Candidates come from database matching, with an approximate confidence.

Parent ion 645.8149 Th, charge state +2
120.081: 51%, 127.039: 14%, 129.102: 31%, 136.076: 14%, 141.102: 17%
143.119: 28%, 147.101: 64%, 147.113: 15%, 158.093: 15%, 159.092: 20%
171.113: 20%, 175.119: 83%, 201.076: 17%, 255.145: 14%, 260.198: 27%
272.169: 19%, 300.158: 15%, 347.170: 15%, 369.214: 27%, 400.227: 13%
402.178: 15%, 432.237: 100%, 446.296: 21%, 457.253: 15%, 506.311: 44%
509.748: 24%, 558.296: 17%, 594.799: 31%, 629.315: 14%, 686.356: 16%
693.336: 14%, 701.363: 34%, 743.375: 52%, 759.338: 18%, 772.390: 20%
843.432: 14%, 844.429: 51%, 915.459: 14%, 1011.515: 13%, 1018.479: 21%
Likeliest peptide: FGGGGATGGATGGAPR, very strong, 99%
PTMs: none
Calculated monoisotopic mass: 1289.6113 Da
Explained intensity: 34%
Cleavages seen: 9 of 15
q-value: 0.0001
Protein: MLO-like protein (CHLRE_08g358572v5, A0A2K3DG89)
Position in protein: 935-950
Precursor neutral mass: 1289.615 Da
Order taken from the database: F1-G5, G9-A10, G13-A14
Fragment annotation: Imm-F (120.081), y1-NH3 (158.093), y1 (175.119), y2-NH3 (255.145), y2 (272.169), y4 (400.227), y5 (457.253), y6 (558.296), y8 (686.356), y9 (743.375), y10 (844.429), y11 (915.459)

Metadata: The biological material was derived from Chlamydomonas reinhardtii. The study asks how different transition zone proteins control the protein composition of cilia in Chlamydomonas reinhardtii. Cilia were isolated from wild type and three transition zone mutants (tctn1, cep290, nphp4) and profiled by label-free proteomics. Experimental condition: strain: 21gr (CC-1690, mt+); genotype: wild type; material: cilia. The digest was prepared with trypsin. Measured on Q Exactive HF (HCD).